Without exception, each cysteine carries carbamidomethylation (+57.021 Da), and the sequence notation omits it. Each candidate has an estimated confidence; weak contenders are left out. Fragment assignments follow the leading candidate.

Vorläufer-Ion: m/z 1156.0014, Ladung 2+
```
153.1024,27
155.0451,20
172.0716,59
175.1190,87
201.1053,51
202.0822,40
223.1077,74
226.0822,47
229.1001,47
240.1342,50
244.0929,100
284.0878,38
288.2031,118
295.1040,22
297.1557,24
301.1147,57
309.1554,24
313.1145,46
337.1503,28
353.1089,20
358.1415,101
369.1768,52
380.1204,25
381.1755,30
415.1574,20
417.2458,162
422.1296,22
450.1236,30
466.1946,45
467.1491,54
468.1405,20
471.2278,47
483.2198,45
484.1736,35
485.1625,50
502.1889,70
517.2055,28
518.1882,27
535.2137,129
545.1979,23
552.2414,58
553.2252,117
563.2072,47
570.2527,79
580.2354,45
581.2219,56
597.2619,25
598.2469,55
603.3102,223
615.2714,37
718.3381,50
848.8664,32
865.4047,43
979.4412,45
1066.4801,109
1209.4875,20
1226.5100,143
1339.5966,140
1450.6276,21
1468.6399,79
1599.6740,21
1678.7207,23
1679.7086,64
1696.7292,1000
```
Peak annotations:
155.0451  b2-NH3
172.0716  b2
175.1190  y1
201.1053  int(PM-CO)
202.0822  int(NS)
226.0822  int(NE-H2O)
229.1001  int(PM)
244.0929  int(NE)
284.0878  b3-NH3
288.2031  y2
301.1147  b3
358.1415  int(PME)
415.1574  b4
417.2458  y3
471.2278  int(IPME)
484.1736  b5-H2O
485.1625  b5-NH3
502.1889  b5
597.2619  b6-H2O
598.2469  b6-NH3
603.3102  y5
615.2714  b6
718.3381  y6
848.8664  y14²⁺
865.4047  y7
979.4412  y8
1066.4801  y9
1209.4875  y10-NH3
1226.5100  y10
1339.5966  y11
1450.6276  y12-H2O
1468.6399  y12
1599.6740  y13
1678.7207  y14-H2O
1679.7086  y14-NH3
1696.7292  y14
Ranked matches:
* GNENSIPMELCSNFDADEIR (confidence 0.99)
Calculated monoisotopic mass: 2309.9893 Da
Share of listed intensity explained: 72%
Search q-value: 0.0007
Protein: Calcineurin subunit B type 2 (LOC113496220, A0A7E5VS60)
Residues: 2-21
Species: Trichoplusia ni
Order not shown by the fragments: G1-N2, A16-D17

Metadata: Species listed for the study: Spodoptera frugiperda and Trichoplusia ni. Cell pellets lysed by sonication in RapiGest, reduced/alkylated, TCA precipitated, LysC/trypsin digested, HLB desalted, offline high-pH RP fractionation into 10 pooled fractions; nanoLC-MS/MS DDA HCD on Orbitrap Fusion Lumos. The sample: strain: Sf21; material: cells; extract: tryptic peptides, high pH reversed-phase prefractionated; method: MaxQuant Andromeda peak list, HCD FTMS. Protein cleavage by trypsin. Note that fragments of known charge are reported as if singly charged.